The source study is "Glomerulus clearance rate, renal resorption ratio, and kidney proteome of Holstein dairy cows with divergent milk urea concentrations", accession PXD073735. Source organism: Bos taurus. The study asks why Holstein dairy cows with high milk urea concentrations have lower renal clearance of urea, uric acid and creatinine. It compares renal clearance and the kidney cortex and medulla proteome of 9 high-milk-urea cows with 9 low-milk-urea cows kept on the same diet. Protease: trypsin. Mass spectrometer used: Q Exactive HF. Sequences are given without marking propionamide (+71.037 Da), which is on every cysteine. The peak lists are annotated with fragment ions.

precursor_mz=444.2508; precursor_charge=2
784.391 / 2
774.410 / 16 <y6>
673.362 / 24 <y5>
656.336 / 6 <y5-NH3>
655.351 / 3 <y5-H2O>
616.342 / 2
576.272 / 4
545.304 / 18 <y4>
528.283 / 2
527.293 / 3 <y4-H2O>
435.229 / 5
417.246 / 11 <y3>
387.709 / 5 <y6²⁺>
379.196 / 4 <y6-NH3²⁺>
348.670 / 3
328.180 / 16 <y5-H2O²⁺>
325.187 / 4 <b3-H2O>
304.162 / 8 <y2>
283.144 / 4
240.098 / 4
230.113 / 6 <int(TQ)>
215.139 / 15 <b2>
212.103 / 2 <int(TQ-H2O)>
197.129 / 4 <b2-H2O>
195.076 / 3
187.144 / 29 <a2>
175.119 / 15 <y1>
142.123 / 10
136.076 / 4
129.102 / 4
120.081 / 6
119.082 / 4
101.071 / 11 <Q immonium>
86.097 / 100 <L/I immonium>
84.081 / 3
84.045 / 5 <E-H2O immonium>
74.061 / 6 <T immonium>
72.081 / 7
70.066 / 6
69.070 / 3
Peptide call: ITQQLER
Match confidence: near certain, 99%
Mods: none
Molecular formula: C37H66N12O13
Error: -0.2 ppm
Cleavages seen: 6 of 6
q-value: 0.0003
Taxon: Bos taurus
Neutral mass: 886.487 Da
Residues the ladder does not order: none